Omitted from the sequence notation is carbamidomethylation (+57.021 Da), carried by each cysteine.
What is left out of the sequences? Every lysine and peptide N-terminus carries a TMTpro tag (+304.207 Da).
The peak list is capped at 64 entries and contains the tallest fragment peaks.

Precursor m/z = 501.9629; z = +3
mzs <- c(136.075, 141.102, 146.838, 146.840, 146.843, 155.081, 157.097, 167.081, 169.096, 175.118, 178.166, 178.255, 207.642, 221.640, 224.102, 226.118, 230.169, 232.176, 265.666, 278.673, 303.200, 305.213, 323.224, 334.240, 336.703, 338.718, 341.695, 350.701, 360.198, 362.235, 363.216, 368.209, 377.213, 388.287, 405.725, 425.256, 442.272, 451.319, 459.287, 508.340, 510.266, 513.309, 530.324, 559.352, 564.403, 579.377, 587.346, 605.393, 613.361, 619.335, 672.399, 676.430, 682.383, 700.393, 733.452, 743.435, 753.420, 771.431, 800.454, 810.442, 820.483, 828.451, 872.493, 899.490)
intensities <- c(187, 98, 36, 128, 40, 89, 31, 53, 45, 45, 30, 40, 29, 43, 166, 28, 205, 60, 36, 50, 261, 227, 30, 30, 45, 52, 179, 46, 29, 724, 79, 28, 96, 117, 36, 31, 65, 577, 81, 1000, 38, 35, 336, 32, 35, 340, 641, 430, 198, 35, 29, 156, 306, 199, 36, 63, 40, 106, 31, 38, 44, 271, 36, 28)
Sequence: GPPGSAGAPGK 0.95
Formula: C54[13C]14H112N14[15N]4O19; Intensity explained: 59%; Bond coverage: 9 of 10; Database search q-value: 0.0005; Protein: Collagen alpha-1(I) chain (COL1A1, P02452); Residues: 1142-1152; Measured neutral mass: 1502.867 Da
Ion assignments:
451.319: y1
508.340: y2
605.393: y3
303.200: y3^2+
676.430: y4
338.718: y4^2+
733.452: y5
362.235: b1
459.287: b2
613.361: b4
700.393: b5
771.431: b6
828.451: b7
899.490: b8
682.383: b5-H2O
753.420: b6-H2O
810.442: b7-H2O
334.240: a1
672.399: a5
743.435: a6
800.454: a7
141.102: internal-AP-CO
155.081: internal-PG
169.096: internal-AP
226.118: internal-GAP
305.213: whole tag
Probably co-isolated: GPAGPSGPAGK [z=3] - b3 530.324, y3 579.377, b4 587.346, y6 820.483

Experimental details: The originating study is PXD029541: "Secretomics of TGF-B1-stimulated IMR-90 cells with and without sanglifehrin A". Species sampled: Homo sapiens. Conditions of this sample: strain: IMR-90; material: lung fibroblast culture supernatant (secretome); method: TMT multiplexed, Orbitrap Fusion Lumos; extract: tryptic peptides. Digestion enzyme: trypsin.